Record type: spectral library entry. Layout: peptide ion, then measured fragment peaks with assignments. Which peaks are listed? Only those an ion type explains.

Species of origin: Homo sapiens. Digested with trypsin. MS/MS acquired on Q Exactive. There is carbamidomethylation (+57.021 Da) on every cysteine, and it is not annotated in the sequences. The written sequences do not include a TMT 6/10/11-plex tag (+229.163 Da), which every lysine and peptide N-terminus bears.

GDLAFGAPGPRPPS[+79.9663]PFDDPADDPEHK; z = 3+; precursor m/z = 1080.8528
    110.071 / 22 (immonium H)
    120.081 / 4 (immonium F)
    227.103 / 3 (int. PE)
    230.170 / 77 (tag ion)
    287.192 / 6 (b1+)
    364.161 / 3 (int. PEH)
    376.275 / 48 (y1+)
    399.151 / 7 (int. DDPA)
    402.219 / 67 (b2+)
    408.235 / 4 (int. PGPR)
    475.183 / 3 (int. PFDD)
    487.308 / 7 (a3+)
    513.335 / 45 (y2+)
    515.303 / 25 (b3+)
    558.346 / 7 (a4+)
    586.339 / 31 (b4+)
    634.850 / 9 (b11++)
    642.379 / 8 (y3+)
    705.414 / 8 (a5+)
    733.410 / 13 (b5+)
    739.429 / 100 (y4+)
    766.413 / 19 (b14-H3PO4++)
    790.428 / 30 (b6+)
    833.472 / 13 (a7+)
    854.458 / 11 (y5+)
    861.466 / 27 (b7+)
    945.990 / 5 (b17-H3PO4++)
    1003.503 / 12 (b18-H3PO4++)
    1015.540 / 4 (b9+)
    1137.574 / 22 (y8+)
    1240.695 / 4 (a11+)
    1251.671 / 5 (b11-NH3+)
    1268.695 / 4 (b11+)
Est. probability: 0.99

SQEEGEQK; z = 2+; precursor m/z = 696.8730
    230.170 / 100 (tag ion)
    289.207 / 12 (a1+)
    317.201 / 13 (b1+)
    376.275 / 15 (y1+)
    445.260 / 11 (b2+)
    504.333 / 10 (y2+)
    546.310 / 14 (a3+)
    574.304 / 16 (b3+)
    690.398 / 13 (y4+)
    703.348 / 16 (b4+)
    760.369 / 7 (b5+)
    861.416 / 7 (a6+)
    889.409 / 14 (b6+)
    948.486 / 7 (y6+)
Est. probability: 0.99

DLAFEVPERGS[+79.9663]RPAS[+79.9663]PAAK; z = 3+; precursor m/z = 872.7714
    120.081 / 6 (immonium F)
    230.170 / 100 (tag ion)
    345.196 / 67 (b1+)
    376.275 / 33 (y1+)
    430.285 / 16 (a2+)
    447.312 / 14 (y2+)
    458.280 / 27 (b2+)
    501.323 / 4 (a3+)
    518.350 / 5 (y3+)
    529.317 / 31 (b3+)
    615.401 / 47 (y4+)
    648.392 / 8 (a4+)
    676.384 / 20 (b4+)
    684.423 / 11 (y5-H3PO4+)
    777.433 / 6 (a5+)
    805.427 / 38 (b5+)
    852.516 / 8 (y7-H3PO4+)
    904.494 / 21 (b6+)
Est. probability: 0.99

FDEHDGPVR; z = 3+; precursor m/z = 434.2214
    110.071 / 100 (immonium H)
    112.087 / 2 (immonium R-NH3)
    120.081 / 10 (immonium F)
    155.081 / 8 (int. GP)
    158.092 / 6 (y1-NH3+)
    169.133 / 8 (int. PV-CO)
    175.119 / 23 (y1+)
    197.129 / 3 (int. PV)
    230.170 / 21 (tag ion)
    239.113 / 1 (int. EH-CO)
    249.098 / 5 (int. EH-H2O)
    253.093 / 3 (int. HD)
    254.149 / 3 (int. GPV)
    257.160 / 2 (y2-NH3+)
    267.108 / 3 (int. EH)
    270.108 / 3 (int. DGP)
    274.187 / 2 (y2+)
    340.678 / 2 (y6++)
    349.243 / 5 (a1+)
    354.213 / 5 (y3-NH3+)
    371.240 / 4 (y3+)
    377.238 / 10 (b1+)
    379.687 / 1 (b4++)
    411.234 / 8 (y4-NH3+)
    428.261 / 47 (y4+)
    437.200 / 3 (b5++)
    465.711 / 2 (b6++)
    492.265 / 63 (b2+)
    525.278 / 3 (y5-H2O+)
    526.263 / 2 (y5-NH3+)
    543.288 / 13 (y5+)
    593.313 / 21 (a3+)
    603.298 / 1 (b3-H2O+)
    621.307 / 23 (b3+)
    680.347 / 1 (y6+)
Est. probability: 0.99